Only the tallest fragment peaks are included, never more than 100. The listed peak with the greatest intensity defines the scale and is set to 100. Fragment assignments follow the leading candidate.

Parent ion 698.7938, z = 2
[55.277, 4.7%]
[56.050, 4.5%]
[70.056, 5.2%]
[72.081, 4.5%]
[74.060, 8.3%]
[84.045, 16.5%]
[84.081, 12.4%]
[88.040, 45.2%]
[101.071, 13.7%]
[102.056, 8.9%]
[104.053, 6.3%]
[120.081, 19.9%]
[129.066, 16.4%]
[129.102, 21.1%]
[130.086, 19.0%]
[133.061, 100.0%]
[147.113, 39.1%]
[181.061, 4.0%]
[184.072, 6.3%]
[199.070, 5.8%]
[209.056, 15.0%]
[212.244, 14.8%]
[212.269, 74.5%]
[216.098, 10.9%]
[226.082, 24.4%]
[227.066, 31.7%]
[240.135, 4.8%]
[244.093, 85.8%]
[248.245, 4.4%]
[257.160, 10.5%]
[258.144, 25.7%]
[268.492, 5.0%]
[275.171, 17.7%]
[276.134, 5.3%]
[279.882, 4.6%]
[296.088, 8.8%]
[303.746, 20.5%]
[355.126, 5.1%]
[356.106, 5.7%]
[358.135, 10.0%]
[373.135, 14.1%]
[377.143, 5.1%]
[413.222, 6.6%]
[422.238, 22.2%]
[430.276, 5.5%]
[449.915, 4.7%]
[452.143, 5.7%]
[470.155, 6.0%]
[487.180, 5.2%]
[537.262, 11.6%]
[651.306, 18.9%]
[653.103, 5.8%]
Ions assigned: 147.113 (y1), 275.171 (y2), 422.238 (y3), 537.262 (y4), 651.306 (y5), 244.093 (b2), 373.135 (b3), 487.180 (b4), 129.102 (y1-H2O), 130.086 (y1-NH3), 257.160 (y2-H2O), 258.144 (y2-NH3), 226.082 (b2-H2O), 227.066 (b2-NH3), 355.126 (b3-H2O), 356.106 (b3-NH3), 470.155 (b4-NH3), 88.040 (a1), 216.098 (a2), 276.134 (int. FQ), 358.135 (int. QND), 377.143 (int. NDF), 84.045 (Imm-E-H2O), 84.081 (Imm-K-NH3), 101.071 (Imm-Q), 102.056 (Imm-E), 104.053 (Imm-M), 120.081 (Imm-F)
Candidates:
1. DQENMQNDFQK (near certain)
Chemical formula: C56H85N17O23S
Error: +0.4 ppm
Intensity explained: 60%
Observed mass: 1395.573 Da

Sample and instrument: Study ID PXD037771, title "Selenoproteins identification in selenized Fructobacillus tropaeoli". Sample from Fructobacillus tropaeoli. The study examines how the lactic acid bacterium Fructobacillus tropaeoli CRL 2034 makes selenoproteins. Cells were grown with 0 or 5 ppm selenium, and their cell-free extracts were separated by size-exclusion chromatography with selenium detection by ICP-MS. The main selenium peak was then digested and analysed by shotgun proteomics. Recorded for this sample: strain: CRL 2034; material: cell-free extract; medium: MRSf; time: 24 h growth; extract: size-exclusion chromatography selenium peak fraction, trypsin digest. enzyme=trypsin. Instrument and fragmentation method: Q Exactive HF, HCD.